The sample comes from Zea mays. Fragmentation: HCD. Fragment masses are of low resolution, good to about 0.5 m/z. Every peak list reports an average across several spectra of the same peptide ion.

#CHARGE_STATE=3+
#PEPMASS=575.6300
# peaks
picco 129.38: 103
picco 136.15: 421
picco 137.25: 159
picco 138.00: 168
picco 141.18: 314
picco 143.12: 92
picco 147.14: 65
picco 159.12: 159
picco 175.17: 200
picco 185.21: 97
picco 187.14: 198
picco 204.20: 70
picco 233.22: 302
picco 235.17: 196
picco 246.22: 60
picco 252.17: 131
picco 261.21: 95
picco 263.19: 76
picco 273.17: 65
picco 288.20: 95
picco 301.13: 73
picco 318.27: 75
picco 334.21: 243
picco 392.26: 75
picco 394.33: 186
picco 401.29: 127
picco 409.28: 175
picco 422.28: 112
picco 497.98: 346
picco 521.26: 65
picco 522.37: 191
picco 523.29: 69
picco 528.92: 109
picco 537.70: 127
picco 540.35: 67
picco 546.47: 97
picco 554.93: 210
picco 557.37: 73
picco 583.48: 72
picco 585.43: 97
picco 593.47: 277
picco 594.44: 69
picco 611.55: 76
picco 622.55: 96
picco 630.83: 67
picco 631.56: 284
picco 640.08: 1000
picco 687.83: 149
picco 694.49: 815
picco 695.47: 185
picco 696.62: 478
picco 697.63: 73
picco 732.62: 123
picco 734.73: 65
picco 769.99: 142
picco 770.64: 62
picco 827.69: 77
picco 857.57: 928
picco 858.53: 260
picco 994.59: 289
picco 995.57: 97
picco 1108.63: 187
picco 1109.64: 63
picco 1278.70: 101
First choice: ADFIGLNHYTAIYAR, probability 0.99
Mods: none
Theoretical neutral mass: 1723.8682 Da
Intensity explained: 64%
Cleavages seen: 13 of 14
Residues whose order the peaks leave open: T10-A11
Annotated peaks: 175.17: y1 +R | 246.22: y2 +A | 409.28: y3 +Y | 522.37: y4 +I | 694.49: y6 +TA | 857.57: y7 +Y | 994.59: y8 +H | 497.98: y8++ | 1108.63: y9 +N | 554.93: y9++ | 611.55: y10++ +L | 1278.70: y11 +G | 640.08: y11++ | 696.62: y12++ +I | 769.99: y13++ +F | 827.69: y14++ +D | 187.14: b2 +AD | 334.21: b3 +F | 392.26: y3-NH3 | 630.83: y11-H2O++ | 159.12: a2 | 593.47: y5 or b11-H2O++ | 136.15: imm. Y | 523.29: y4 isotope | 695.47: y6 isotope | 858.53: y7 isotope | 995.57: y8 isotope | 1109.64: y9 isotope